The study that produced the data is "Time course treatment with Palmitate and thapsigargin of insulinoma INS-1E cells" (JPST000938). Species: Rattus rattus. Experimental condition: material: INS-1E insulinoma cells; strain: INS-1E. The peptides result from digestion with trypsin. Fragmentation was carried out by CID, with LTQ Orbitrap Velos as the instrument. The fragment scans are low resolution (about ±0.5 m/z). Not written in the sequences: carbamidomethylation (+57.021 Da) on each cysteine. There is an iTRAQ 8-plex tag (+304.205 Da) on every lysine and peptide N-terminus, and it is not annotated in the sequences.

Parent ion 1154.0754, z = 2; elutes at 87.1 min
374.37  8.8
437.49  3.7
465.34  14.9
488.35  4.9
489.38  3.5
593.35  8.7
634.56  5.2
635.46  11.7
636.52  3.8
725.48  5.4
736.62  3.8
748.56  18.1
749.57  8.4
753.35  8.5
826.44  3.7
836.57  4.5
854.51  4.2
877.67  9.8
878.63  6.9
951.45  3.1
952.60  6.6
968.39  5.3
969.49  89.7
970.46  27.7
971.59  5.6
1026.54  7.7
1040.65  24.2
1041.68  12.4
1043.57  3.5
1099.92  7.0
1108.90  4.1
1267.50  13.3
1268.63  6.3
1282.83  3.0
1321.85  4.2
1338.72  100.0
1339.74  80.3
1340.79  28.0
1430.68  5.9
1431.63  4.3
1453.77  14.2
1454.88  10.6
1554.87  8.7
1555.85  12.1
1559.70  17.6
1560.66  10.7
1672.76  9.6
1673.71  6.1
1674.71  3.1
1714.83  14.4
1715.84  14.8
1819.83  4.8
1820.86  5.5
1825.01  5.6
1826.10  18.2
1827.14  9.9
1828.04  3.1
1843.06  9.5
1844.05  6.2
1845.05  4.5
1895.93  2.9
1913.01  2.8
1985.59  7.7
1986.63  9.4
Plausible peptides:
1. CQCTDGQIYEIFSLIR (prob. 99%)
PTMs: only the fixed ones
Elemental formula: C93[13C]7H159N26[15N]O31S2
Precursor error: +0.9 ppm
Bonds covered: 11 of 15
Measured neutral mass: 2306.136 Da
Residues the ladder does not order: Q7-I8, S13-R16
Peak labels:
374.37  8.8 "none"
437.49  3.7 "a1"
465.34  14.9 "b1"
488.35  4.9 "y4"
489.38  3.5 "none"
593.35  8.7 "b2"
634.56  5.2 "none"
635.46  11.7 "y5"
636.52  3.8 "y5 13C"
725.48  5.4 "a3"
736.62  3.8 "b3-NH3"
748.56  18.1 "y6"
749.57  8.4 "y6 13C"
753.35  8.5 "b3"
826.44  3.7 "a4"
836.57  4.5 "b4-H2O"
854.51  4.2 "b4"
877.67  9.8 "y7"
878.63  6.9 "y7 13C"
951.45  3.1 "b5-H2O"
952.60  6.6 "b5-NH3"
968.39  5.3 "none"
969.49  89.7 "b5"
970.46  27.7 "b5 13C"
971.59  5.6 "none"
1026.54  7.7 "b6"
1040.65  24.2 "y8"
1041.68  12.4 "y8 13C"
1043.57  3.5 "none"
1099.92  7.0 "none"
1108.90  4.1 "none"
1267.50  13.3 "b8"
1268.63  6.3 "b8 13C"
1282.83  3.0 "none"
1321.85  4.2 "y11-NH3"
1338.72  100.0 "y11"
1339.74  80.3 "y11 13C"
1340.79  28.0 "none"
1430.68  5.9 "b9"
1431.63  4.3 "b9 13C"
1453.77  14.2 "y12"
1454.88  10.6 "y12 13C"
1554.87  8.7 "y13"
1555.85  12.1 "none"
1559.70  17.6 "b10"
1560.66  10.7 "b10 13C"
1672.76  9.6 "b11"
1673.71  6.1 "b11 13C"
1674.71  3.1 "none"
1714.83  14.4 "y14"
1715.84  14.8 "y14 13C"
1819.83  4.8 "b12"
1820.86  5.5 "b12 13C"
1825.01  5.6 "y15-H2O"
1826.10  18.2 "none"
1827.14  9.9 "none"
1828.04  3.1 "none"
1843.06  9.5 "y15"
1844.05  6.2 "y15 13C"
1845.05  4.5 "none"
1895.93  2.9 "none"
1913.01  2.8 "none"
1985.59  7.7 "none"
1986.63  9.4 "none"